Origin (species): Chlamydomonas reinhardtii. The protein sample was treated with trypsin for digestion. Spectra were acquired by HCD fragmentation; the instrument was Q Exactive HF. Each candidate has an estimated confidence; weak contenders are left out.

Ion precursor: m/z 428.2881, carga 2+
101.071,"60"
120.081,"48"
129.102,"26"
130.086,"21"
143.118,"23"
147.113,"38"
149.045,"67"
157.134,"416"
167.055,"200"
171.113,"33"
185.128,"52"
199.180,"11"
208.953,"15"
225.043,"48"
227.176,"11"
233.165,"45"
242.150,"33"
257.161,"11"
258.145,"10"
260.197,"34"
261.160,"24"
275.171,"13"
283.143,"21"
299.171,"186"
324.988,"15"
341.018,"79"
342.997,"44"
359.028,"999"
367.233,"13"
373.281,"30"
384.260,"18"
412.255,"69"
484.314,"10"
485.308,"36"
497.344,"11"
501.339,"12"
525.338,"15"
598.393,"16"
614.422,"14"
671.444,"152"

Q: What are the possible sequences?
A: AIGLQILK - confident

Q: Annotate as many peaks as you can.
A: 157.13 (a2), 299.17 (internal-GLQ), 671.44 (y6), 412.26 (internal-IGLQ), 101.07 (imm. Q), 185.13 (b2), 147.11 (y1), 260.20 (y2), 242.15 (b3), 373.28 (y3), 129.10 (y1-H2O), 130.09 (y1-NH3), 614.42 (y5), 501.34 (y4), 484.31 (y4-NH3)

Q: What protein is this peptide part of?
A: Calpain catalytic domain-containing protein (CHLRE_10g448850v5, A0A2K3DB06), residues 524 to 531.

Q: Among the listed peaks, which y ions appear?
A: y1, y2, y3, y4, y5 and y6.